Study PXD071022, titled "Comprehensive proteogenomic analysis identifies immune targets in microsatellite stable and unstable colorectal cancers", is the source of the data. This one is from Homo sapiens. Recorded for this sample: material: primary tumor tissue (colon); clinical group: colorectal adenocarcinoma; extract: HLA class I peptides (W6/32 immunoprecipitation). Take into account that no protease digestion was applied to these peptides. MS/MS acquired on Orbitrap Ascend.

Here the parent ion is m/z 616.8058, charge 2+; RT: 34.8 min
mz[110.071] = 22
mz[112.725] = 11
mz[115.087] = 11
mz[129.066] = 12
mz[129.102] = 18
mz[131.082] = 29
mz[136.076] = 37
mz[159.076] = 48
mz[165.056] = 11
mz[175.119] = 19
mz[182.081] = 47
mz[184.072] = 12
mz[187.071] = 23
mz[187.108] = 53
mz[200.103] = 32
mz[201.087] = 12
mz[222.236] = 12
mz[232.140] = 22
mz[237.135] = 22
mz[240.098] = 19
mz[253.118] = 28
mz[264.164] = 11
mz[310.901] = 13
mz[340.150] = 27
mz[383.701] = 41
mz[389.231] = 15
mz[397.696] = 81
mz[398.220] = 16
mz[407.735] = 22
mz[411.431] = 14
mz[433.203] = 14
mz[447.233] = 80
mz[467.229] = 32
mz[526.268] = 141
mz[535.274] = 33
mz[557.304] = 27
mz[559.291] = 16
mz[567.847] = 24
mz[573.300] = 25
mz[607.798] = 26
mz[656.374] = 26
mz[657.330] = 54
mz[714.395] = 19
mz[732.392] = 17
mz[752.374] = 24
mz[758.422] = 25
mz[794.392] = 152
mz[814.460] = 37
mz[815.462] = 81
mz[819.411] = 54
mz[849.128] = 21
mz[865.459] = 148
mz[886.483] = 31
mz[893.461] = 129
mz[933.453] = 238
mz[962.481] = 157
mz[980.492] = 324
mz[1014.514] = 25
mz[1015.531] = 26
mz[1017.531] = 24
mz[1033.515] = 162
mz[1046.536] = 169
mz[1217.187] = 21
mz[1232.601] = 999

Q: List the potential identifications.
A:
* DAINSRHVSAY - very high

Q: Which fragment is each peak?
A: 182.081 y1, 253.118 y2, 340.150 y3, 819.411 y7, 933.453 y8, 467.229 y8(2+), 1046.536 y9, 559.291 y10(2+), 187.071 b2, 657.330 b6, 794.392 b7, 397.696 b7(2+), 893.461 b8, 447.233 b8(2+), 980.492 b9, 526.268 b10(2+), 962.481 b9-H2O, 1033.515 b10-H2O, 159.076 a2, 865.459 a8, 607.798 precursor-H2O(2+), 1232.601 precursor, 187.108 internal-VS, 237.135 internal-HV, 110.071 imm. H, 136.076 imm. Y

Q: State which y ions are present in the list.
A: y1, y2, y3, y7, y8, y9 and y10.

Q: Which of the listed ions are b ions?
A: b2, b6, b7, b8, b9 and b10.

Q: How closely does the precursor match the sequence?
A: Referenced to the computed m/z of 616.8046, the error is +2.0 ppm.

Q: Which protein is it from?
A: Filamin-C (FLNC, Q14315), residues 1855 to 1865.